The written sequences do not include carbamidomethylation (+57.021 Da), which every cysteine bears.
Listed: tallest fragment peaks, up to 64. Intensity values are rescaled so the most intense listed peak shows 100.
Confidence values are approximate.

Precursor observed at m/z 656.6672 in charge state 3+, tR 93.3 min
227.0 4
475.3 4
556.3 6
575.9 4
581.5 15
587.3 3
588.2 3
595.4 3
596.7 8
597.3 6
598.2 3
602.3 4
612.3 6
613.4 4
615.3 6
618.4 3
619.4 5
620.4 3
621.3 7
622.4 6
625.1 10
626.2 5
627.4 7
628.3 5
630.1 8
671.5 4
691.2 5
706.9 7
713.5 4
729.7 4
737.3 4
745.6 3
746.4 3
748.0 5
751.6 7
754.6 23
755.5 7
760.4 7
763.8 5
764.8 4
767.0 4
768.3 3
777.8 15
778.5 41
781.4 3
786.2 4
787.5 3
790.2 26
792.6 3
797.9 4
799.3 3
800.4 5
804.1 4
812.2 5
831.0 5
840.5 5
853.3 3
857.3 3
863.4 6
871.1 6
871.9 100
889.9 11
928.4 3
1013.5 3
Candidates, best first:
- LLYAWEGWHNAAGNPLR [firm]
Monoisotopic mass: 1966.9802 Da; Precursor error: -0.2 ppm; Explained intensity: 37%; Cleavages seen: 6 of 16; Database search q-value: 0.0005; Protein match: Angiotensin-converting enzyme (ACE, Q10751)
Annotation: 556.3 (y5); 627.4 (y6); 475.3 (y9^2+); 754.6 (y13^2+); 790.2 (y14^2+); 871.9 (y15^2+); 581.5 (y15^3+); 227.0 (b2)

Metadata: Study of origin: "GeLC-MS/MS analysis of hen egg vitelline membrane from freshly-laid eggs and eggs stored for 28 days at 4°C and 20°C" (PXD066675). Sample organism: Gallus gallus. Cleaved with trypsin. Instrument of acquisition: LTQ Orbitrap Velos. Fragment tolerance: 0.5 m/z.